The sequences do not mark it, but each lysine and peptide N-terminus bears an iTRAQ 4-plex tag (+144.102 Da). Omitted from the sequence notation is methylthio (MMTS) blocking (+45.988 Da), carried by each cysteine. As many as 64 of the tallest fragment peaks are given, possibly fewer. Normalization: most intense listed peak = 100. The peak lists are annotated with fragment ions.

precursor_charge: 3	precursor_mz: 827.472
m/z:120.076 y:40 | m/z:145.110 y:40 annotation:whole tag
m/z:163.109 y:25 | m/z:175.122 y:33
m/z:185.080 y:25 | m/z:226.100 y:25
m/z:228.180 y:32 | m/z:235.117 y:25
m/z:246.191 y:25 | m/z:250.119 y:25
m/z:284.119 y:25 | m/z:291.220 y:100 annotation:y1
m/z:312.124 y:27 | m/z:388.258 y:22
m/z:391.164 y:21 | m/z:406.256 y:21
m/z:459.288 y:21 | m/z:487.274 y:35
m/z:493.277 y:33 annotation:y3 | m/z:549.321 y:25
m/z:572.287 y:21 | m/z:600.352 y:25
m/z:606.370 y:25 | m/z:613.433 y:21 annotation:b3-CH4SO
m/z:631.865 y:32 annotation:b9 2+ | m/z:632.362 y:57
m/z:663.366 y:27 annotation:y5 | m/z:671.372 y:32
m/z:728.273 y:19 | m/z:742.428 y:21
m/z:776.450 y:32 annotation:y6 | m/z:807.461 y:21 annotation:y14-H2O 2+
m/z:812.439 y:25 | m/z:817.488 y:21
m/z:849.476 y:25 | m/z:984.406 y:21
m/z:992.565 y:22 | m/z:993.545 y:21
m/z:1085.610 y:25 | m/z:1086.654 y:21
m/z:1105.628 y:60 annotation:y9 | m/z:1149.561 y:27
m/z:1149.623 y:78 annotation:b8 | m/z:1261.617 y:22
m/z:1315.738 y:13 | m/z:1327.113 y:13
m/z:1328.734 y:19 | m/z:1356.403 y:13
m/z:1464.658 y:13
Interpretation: KLM[Oxidation]ATEGNLILSELGLSDK (0.90)
PTMs: oxidation on M3 | Elemental formula: C100[13C]9H190N25[15N]3O34S | Explained intensity: 32% | Cleavages seen: 7 of 18 | Observed mass: 2479.394 Da | Order not fixed by the main ion series: K1-N8, L11-E13, G15-L16, S17-D18

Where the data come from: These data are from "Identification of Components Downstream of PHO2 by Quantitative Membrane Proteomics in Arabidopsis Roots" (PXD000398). This sample is of Arabidopsis thaliana origin. Sample conditions: material: root; fraction: SCX fraction 48. The peptides result from digestion with trypsin. These spectra were measured on TripleTOF 5600.